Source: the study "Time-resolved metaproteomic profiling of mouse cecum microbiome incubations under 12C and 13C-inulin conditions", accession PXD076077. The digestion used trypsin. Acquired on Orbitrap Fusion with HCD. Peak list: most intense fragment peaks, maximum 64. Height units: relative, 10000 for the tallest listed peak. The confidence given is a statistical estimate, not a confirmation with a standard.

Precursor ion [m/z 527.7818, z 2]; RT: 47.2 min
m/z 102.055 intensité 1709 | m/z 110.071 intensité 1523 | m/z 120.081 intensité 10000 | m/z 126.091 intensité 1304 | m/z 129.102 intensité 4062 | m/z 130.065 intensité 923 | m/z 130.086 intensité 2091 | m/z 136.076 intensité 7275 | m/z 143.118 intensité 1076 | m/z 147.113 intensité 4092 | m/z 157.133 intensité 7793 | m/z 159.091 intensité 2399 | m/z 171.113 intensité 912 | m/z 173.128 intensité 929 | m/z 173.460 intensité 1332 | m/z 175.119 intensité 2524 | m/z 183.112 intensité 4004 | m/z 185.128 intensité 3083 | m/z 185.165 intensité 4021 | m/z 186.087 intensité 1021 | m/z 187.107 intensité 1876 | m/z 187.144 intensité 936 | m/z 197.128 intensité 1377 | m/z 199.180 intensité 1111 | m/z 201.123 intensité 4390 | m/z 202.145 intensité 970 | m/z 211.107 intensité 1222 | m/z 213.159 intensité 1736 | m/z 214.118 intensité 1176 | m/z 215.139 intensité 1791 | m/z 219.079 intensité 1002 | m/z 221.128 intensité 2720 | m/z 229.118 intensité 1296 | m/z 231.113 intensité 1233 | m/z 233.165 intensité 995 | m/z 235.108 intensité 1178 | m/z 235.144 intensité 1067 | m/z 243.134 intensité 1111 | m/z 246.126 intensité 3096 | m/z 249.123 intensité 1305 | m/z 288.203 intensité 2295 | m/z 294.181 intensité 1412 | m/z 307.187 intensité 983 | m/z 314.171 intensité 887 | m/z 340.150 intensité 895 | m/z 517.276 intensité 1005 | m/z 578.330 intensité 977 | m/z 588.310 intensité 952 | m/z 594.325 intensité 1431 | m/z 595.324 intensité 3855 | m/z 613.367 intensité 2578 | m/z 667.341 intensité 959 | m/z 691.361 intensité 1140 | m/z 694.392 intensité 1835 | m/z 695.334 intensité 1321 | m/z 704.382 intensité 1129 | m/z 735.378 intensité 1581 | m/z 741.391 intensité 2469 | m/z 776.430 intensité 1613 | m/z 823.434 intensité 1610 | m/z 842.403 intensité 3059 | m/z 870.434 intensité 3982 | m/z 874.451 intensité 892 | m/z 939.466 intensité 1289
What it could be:
1. ALEFFNSVK: near certain, 99%
Modifications: none | Molecular formula: C50H75N11O14 | Calculated mass: 1053.5495 Da | Error: -0.4 ppm | Explained intensity: 31% | Order not fixed by the main ion series: A1-L2, F5-V8
Annotation: [(147.11, "y1"), (594.33, "y5"), (741.39, "y6"), (870.43, "y7"), (185.13, "b2"), (314.17, "b3"), (129.10, "y1-H2O"), (130.09, "y1-NH3"), (157.13, "a2"), (102.06, "imm. E"), (120.08, "imm. F")]